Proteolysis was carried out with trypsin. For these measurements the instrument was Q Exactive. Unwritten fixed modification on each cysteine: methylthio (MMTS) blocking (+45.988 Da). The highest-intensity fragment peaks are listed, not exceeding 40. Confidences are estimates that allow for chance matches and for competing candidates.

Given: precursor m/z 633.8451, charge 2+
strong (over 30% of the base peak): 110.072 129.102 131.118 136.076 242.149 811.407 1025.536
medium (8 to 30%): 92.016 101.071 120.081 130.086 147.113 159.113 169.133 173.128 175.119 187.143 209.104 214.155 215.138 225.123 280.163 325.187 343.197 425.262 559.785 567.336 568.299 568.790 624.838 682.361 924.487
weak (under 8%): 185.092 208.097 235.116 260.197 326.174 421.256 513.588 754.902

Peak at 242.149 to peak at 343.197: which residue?
The peaks are 101.048 apart, matching threonine (T) with residue mass 101.048.

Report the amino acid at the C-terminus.
Arginine (R)

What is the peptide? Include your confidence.
IQTLEDAAHLR
Assignment confidence: 0.99

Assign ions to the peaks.
1025.536 y9 | 242.149 b2 | 110.072 imm H | 811.407 y7 | 175.119 y1 | 567.336 y5 | 682.361 y6 | 924.487 y8 | 225.123 b2-NH3 | 187.143 int. TL-CO | 568.790 y10-NH3^2 | 343.197 b3 | 214.155 a2 | 325.187 b3-H2O | 425.262 y3 | 101.071 imm Q | 209.104 int. AH | 624.838 precursor-H2O^2 | 568.299 b5-NH3 | 215.138 int. TL | 326.174 b3-NH3

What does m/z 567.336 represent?
m/z 567.336 is assigned as y5, that is, the last 5 residues (AAHLR), charge 1+.

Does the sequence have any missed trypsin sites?
None.

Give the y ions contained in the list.
y1, y3, y5, y6, y7, y8 and y9.